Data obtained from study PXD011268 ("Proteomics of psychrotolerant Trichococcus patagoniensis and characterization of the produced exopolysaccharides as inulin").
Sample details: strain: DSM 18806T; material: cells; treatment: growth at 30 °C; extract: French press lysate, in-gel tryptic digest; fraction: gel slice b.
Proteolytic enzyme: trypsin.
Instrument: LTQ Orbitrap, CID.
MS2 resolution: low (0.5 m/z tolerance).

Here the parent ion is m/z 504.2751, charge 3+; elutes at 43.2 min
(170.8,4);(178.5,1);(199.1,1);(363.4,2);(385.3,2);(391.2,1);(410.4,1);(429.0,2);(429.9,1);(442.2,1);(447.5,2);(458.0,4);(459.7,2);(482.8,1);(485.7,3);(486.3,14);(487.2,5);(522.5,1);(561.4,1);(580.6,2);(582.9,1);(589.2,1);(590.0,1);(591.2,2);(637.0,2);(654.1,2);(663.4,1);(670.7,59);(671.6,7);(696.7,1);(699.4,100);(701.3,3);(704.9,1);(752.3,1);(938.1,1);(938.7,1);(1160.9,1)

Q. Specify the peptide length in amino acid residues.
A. The peptide has 13 residues.

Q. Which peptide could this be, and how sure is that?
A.
  IGYGFVDWLQKGK (99%)

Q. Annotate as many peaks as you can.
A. y11^2 = 670.7, y11^3 = 447.5, y12^2 = 699.4

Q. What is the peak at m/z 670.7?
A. The ion y11^2 accounts for m/z 670.7: the last 11 residues (YGFVDWLQKGK), charge 2+.

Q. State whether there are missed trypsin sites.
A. The sequence shows 1: after K11.